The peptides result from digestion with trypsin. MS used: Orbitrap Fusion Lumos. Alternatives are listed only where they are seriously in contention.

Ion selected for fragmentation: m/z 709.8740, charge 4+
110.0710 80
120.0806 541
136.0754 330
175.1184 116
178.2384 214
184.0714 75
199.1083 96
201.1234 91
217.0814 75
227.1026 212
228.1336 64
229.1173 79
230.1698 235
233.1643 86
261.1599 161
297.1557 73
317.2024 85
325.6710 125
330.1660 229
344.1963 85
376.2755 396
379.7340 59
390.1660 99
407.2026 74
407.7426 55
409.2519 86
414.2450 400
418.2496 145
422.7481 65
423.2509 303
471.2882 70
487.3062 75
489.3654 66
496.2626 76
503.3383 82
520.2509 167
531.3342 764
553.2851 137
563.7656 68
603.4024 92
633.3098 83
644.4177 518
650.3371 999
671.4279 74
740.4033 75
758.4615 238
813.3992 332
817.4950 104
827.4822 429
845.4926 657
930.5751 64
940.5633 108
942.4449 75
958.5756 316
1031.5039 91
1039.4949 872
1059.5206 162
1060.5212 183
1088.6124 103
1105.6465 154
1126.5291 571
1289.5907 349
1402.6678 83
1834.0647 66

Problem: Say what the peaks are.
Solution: 175.1184 is y1 +R, 496.2626 is y4 +PSH, 553.2851 is y5 +G, 650.3371 is y6 +P, 325.6710 is y6 2+, 813.3992 is y7 +Y, 407.2026 is y7 2+, 942.4449 is y8 +E, 1039.4949 is y9 +P, 520.2509 is y9 2+, 1126.5291 is y10 +S, 563.7656 is y10 2+, 1289.5907 is y11 +Y, 1402.6678 is y12 +L, 317.2024 is b1 +[+229.1629]-S, 418.2496 is b2 +T, 531.3342 is b3 +L, 644.4177 is b4 +I, 758.4615 is b5 +N, 845.4926 is b6 +S, 958.5756 is b7 +L, 1105.6465 is b8 +F, 633.3098 is y6-NH3, 1031.5039 is y18-NH3 2+, 827.4822 is b6-H2O, 940.5633 is b7-H2O, 1088.6124 is b8-NH3, 503.3383 is a3, 817.4950 is a6, 930.5751 is a7, 199.1083 is internal PE-CO, 201.1234 is internal SL, 217.0814 is internal TD, 227.1026 is internal PE, 228.1336 is internal IN, 229.1173 is internal DL, 233.1643 is internal LF-CO, 261.1599 is internal LF, 330.1660 is internal LTD, 390.1660 is internal PEY, 110.0710 is imm. H, 120.0806 is imm. F, 136.0754 is imm. Y, 230.1698 is cleaved tag

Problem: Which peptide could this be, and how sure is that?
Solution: [+229.1629]-STLINSLFLTDLYSPEYPGPSHR
Estimated confidence: 0.99
Lower-ranked matches: none in contention

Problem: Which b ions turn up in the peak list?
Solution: b1, b2, b3, b4, b5, b6, b7 and b8.